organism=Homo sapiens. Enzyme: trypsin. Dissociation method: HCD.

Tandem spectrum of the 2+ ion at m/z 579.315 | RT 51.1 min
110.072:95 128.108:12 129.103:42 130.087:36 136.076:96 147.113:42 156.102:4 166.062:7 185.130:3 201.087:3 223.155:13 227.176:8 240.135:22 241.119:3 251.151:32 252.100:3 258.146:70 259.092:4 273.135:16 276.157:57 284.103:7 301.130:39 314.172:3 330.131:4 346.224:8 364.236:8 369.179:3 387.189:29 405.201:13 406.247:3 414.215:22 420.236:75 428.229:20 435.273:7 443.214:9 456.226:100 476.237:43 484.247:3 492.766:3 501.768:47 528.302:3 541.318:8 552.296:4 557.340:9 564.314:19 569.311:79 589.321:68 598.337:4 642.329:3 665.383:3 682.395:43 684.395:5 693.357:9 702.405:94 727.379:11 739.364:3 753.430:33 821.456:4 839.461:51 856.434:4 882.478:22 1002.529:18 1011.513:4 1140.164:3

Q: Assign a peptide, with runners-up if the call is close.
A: (+42.01)-LYHLLAEEK
P(correct): 99%

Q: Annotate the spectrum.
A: 110.072 -> imm. H; 128.108 -> a1; 129.103 -> y1-H2O; 130.087 -> y1-NH3; 136.076 -> imm. Y; 147.113 -> y1; 156.102 -> b1; 185.130 -> int LA; 201.087 -> int AE; 223.155 -> int HL-CO; 227.176 -> int LL; 251.151 -> int HL; 258.146 -> y2-H2O; 259.092 -> int EE; 273.135 -> int YH-CO; 276.157 -> y2; 301.130 -> int YH; 314.172 -> int LAE; 330.131 -> int AEE; 364.236 -> int HLL; 387.189 -> y3-H2O; 405.201 -> y3; 414.215 -> int YHL; 420.236 -> y7²⁺; 428.229 -> a3; 435.273 -> int HLLA; 443.214 -> int LAEE; 456.226 -> b3; 476.237 -> y4; 492.766 -> y8-H2O²⁺; 501.768 -> y8²⁺; 541.318 -> a4; 569.311 -> b4; 589.321 -> y5; 682.395 -> b5; 684.395 -> y6-H2O; 702.405 -> y6; 753.430 -> b6; 821.456 -> y7-H2O; 839.461 -> y7; 882.478 -> b7; 1002.529 -> y8; 1011.513 -> b8

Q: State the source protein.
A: TIR domain-containing adapter molecule 1 (TICAM1, Q8IUC6), residues 99 to 107.